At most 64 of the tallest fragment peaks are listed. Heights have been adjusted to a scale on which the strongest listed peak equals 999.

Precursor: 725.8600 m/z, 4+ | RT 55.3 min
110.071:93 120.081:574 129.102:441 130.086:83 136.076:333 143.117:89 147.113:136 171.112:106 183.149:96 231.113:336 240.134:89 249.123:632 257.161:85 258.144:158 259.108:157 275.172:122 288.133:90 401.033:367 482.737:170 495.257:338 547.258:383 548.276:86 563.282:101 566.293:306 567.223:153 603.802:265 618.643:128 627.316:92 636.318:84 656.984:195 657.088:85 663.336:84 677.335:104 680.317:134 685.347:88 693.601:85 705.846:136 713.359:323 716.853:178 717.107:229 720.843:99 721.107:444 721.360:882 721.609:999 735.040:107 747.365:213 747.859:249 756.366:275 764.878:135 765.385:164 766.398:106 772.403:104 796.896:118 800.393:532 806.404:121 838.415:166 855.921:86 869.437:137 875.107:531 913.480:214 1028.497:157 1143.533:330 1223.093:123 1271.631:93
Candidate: (+42.01)-EFGGGHIKDELFGTVKDDLSFAGYQK
Estimated confidence: 80%
Also possible: EFGGGHIK(+42.01)DELFGTVKDDLSFAGYQK, 5%
Protein match: Twinfilin-2 (TWF2, Q6IBS0)
Precursor neutral mass: 2899.411 Da
Fragment matches (first sequence):
precursor-NH3++++ 721.609
precursor-H2O++++ 721.360
imm. F 120.081
y7 800.393
y1-H2O 129.102
y4 495.257
imm. Y 136.076
y10 1143.533
y6 713.359
y5 566.293
y14-NH3++ 756.366
y8 913.480
y15++ 838.415
y14++ M+1 765.385
y2-NH3 258.144
y9 1028.497
y1 147.113
y14++ 764.878
b23-H2O++ 1223.093
y2 275.172
b15-H2O++ 806.404
y12-NH3++ 677.335
imm. H 110.071
y11 1271.631
y11-H2O++ 627.316
y2-H2O 257.161
y11++ 636.318
y1-NH3 130.086

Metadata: The specimen is from Homo sapiens. The peptides result from digestion with trypsin. Dissociation method: HCD.